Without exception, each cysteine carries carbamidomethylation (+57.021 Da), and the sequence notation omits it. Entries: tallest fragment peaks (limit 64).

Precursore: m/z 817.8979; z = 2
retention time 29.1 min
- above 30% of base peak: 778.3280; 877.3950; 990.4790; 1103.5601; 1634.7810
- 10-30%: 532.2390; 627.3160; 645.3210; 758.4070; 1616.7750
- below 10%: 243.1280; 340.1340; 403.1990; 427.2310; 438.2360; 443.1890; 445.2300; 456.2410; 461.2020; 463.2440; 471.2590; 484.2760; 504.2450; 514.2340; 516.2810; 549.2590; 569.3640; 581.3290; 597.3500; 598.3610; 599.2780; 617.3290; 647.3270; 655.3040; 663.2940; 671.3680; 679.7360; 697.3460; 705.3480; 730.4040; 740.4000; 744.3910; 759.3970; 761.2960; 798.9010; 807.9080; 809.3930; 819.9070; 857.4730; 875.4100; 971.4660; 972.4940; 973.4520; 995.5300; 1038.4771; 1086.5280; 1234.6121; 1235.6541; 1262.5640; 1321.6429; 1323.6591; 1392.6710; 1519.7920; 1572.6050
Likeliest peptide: LEASMIIVDNSEASR, probability 0.99
Precursor mass error: -10.3 ppm
Measured neutral mass: 1633.781 Da
Assignments:
- ASMI internal, 403.1990
- a5, 504.2450
- b5-H2O, 514.2340
- b5, 532.2390
- y5, 549.2590
- a6, 617.3290
- b6-H2O, 627.3160
- b6, 645.3210
- y6, 663.2940
- b7-H2O, 740.4000
- b7, 758.4070
- y7-NH3, 761.2960
- y7, 778.3280
- precursor-NH3++, 809.3930
- b8, 857.4730
- y8, 877.3950
- b9, 972.4940
- y9-NH3, 973.4520
- y9, 990.4790
- y10-NH3, 1086.5280
- y10, 1103.5601
- y11, 1234.6121
- y12, 1321.6429
- y13, 1392.6710

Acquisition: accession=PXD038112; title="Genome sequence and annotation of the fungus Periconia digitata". The sample analysed here came from Periconia digitata. Recorded for this sample: strain: Y3 (CNCM I-4278); material: mycelium. Protease: trypsin. Instrument of acquisition: timsTOF Pro.